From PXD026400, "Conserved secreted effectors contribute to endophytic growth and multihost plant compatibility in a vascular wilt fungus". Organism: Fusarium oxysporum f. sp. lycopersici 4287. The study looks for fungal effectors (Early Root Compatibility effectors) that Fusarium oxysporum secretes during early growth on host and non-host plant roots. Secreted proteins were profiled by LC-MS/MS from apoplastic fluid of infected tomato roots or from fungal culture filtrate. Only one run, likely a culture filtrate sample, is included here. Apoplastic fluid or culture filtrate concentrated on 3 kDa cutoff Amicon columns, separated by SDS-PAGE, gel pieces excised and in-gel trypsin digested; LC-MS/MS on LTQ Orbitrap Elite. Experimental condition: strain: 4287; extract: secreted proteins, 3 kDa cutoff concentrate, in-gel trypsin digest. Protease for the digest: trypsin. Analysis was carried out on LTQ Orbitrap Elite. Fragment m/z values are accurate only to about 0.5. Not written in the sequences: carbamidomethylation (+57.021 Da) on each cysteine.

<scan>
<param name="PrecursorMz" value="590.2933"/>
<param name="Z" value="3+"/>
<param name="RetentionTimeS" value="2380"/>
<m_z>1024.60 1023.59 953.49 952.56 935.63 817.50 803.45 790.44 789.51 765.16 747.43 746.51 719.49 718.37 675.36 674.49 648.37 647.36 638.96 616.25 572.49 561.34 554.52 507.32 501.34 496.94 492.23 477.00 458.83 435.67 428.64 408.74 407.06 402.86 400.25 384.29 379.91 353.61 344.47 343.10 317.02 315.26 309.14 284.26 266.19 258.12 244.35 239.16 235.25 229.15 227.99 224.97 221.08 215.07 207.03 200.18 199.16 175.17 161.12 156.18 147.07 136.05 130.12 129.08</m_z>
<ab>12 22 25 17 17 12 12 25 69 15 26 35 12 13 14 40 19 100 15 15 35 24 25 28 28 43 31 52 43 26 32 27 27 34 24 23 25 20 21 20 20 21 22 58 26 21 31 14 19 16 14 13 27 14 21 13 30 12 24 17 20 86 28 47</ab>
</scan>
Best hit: KFGGEAGVAYDINYHK (confidence 0.99)
PTMs: none | Precursor error: +0.0 ppm | Share of listed intensity explained: 38% | Bonds covered: 8 of 15 | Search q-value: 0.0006 | Protein match: Peptide hydrolase (FOXG_09102, A0A0J9VAF2) | Organism: Fusarium oxysporum | Order not shown by the fragments: K1-G7, N13-Y14
Interpreted peaks:
647.36  b7
136.05  immonium Y
789.51  y6
284.26  y2
477.00  y7++
674.49  y5
746.51  b8
501.34  b5-H2O
790.44  y6 isotope
561.34  y4
1023.59  y8
315.26  b3-H2O
147.07  y1
648.37  b7 isotope
952.56  y7
675.36  y5 isotope
1024.60  y8 isotope
817.50  b9